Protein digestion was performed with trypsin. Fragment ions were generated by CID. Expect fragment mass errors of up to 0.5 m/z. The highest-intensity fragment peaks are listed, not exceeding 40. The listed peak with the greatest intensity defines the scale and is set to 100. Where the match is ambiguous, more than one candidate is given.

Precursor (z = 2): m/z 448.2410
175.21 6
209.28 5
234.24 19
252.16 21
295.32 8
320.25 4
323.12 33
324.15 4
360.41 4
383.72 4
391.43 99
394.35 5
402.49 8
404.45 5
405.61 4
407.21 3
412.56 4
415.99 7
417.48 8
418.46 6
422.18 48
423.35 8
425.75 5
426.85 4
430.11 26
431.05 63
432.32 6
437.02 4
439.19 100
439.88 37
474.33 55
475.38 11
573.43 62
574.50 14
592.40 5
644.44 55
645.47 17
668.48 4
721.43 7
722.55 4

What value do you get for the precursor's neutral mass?
Take the m/z, subtract 1.00728, multiply what remains by 2, and you get 894.467 Da.

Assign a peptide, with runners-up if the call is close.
{"GGHAVGLER": "near certain"}

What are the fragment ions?
175.21 y1 | 417.48 y3 | 474.33 y4 | 573.43 y5 | 644.44 y6 | 391.43 y7(2+) | 252.16 b3 | 323.12 b4 | 422.18 b5 | 592.40 b7 | 721.43 b8 | 234.24 b3-H2O | 439.19 precursor-H2O(2+) | 423.35 b5 M+1 | 475.38 y4 M+1 | 574.50 y5 M+1 | 645.47 y6 M+1 | 722.55 b8 M+1

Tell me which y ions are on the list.
y1, y3, y4, y5, y6 and y7.

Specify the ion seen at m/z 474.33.
m/z 474.33 is assigned as y4, that is, the last 4 residues (GLER), charge 1+.